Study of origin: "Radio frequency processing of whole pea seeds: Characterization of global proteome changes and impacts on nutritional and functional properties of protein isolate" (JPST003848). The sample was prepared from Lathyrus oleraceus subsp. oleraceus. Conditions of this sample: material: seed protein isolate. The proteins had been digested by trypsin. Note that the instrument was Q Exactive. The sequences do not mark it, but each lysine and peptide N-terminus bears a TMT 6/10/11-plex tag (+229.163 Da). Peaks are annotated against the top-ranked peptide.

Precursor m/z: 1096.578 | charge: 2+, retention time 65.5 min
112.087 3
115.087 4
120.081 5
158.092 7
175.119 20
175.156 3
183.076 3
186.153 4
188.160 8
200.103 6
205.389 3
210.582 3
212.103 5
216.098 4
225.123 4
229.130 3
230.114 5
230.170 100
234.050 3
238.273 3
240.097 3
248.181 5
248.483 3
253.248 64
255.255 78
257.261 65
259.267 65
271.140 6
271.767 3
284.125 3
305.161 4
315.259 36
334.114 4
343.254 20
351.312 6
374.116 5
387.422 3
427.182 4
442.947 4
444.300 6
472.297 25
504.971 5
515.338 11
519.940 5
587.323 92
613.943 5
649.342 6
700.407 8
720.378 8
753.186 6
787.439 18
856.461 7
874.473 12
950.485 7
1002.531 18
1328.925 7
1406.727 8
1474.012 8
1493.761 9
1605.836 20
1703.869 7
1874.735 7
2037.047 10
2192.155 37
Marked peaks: 175.12 is y1 | 649.34 is y5 | 720.38 is y6 | 1605.84 is y14 | 343.25 is b1 | 472.30 is b2 | 587.32 is b3 | 700.41 is b4 | 787.44 is b5 | 874.47 is b6 | 1002.53 is b7 | 158.09 is y1-NH3 | 305.16 is y2-NH3 | 856.46 is b6-H2O | 315.26 is a1 | 444.30 is a2 | 2192.16 is parent | 271.14 is internal-QAA | 112.09 is immonium R-NH3 | 120.08 is immonium F | 230.17 is cleaved tag
Candidate peptides:
  IEDLSSQLQTQAAQQFR (prob. 0.99)
Mods: only the fixed ones
Chemical formula: C91[13C]4H155N26[15N]O32
Intensity explained: 49%
Cleavages seen: 10 of 16
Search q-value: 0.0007
Source protein: NAC-A/B domain-containing protein (KIW84_052228, A0A9D5AEZ1)
Measured neutral mass: 2191.141 Da